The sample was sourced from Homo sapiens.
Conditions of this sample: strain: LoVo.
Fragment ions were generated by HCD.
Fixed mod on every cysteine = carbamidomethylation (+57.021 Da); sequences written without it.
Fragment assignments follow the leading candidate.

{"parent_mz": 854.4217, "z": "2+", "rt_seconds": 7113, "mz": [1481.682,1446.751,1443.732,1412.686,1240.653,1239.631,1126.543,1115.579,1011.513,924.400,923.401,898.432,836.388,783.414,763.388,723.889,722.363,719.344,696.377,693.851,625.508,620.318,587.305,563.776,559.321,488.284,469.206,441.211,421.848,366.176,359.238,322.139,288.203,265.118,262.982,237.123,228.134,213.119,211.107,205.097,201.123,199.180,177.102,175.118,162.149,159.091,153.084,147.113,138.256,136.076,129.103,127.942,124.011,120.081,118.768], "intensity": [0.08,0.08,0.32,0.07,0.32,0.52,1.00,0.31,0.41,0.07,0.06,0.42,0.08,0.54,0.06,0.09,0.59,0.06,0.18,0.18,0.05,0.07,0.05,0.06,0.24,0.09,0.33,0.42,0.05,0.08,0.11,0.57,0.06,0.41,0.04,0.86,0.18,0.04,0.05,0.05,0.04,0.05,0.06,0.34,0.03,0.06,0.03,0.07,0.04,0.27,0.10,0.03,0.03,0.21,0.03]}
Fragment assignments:
y1 +R: 175.118
y2 +L: 288.203
y3 +A: 359.238
y4 +E: 488.284
y5 +A: 559.321
y6 +H: 696.377
y7 +S: 783.414
y8 +D: 898.432
y9 +L: 1011.513
y10 +D: 1126.543
y10++: 563.776
y11 +I: 1239.631
y11++: 620.318
y12++ +F: 693.851
y13 +G: 1443.732
y13++: 722.363
b2 +TY: 265.118
b3 +G: 322.139
b4 +F: 469.206
y8-NH3++: 441.211
a2: 237.123
int GF-CO: 177.102
int GF: 205.097
imm. F: 120.081
imm. Y: 136.076
Matches:
#1 TYGFIDLDSHAEALR (confidence 99%)
PTMs: none; Calculated monoisotopic mass: 1706.8264 Da; Mass error: +1.4 ppm; Intensity explained: 78%; Bond coverage: 13 of 14; Taxon: Homo sapiens; Precursor neutral mass: 1706.829 Da; Residues whose order the peaks leave open: T1-Y2